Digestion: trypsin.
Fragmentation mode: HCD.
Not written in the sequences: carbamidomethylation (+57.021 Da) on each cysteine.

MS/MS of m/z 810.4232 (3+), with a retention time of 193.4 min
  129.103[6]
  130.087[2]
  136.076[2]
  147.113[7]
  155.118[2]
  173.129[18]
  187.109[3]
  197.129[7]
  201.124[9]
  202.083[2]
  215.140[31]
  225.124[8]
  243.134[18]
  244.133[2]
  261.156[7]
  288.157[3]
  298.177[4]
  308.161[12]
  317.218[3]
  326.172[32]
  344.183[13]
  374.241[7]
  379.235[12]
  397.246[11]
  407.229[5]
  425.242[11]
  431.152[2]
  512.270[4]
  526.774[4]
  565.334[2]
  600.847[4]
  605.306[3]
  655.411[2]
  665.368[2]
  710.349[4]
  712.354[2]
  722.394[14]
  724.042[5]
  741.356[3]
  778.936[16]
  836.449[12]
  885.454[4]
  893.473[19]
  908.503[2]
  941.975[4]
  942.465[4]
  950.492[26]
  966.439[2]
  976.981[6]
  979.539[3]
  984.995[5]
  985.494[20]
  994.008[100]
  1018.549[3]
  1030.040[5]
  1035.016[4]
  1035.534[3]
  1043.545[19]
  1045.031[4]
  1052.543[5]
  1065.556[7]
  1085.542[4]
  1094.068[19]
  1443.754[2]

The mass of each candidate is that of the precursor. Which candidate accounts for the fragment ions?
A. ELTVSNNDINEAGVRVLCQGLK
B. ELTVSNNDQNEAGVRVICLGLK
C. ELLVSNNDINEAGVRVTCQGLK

Option A.

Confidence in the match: 0.99
Fragment ions:
  994.008 y18 2+
  326.172 b3-H2O
  215.140 a2
  950.492 y17 2+
  985.494 y18-NH3 2+
  893.473 y16 2+
  1043.545 y19 2+
  1094.068 y20 2+
  173.129 int(TV-CO)
  243.134 b2
  778.936 y14 2+
  722.394 y13 2+
  344.183 b3
  836.449 y15 2+
  425.242 b4-H2O
  201.124 int(TV)
  225.124 b2-H2O
  147.113 y1
  129.103 y1-H2O
  984.995 y18-H2O 2+
  1085.542 b20 2+
  941.975 y17-NH3 2+
  512.270 b5-H2O
  600.847 y11 2+
  605.306 y5
  317.218 y3
  288.157 int(TVS)
  187.109 int(VS)
  130.087 y1-NH3
  665.368 y12 2+
  202.083 int(SN)
  431.152 int(SNND)
  565.334 y10 2+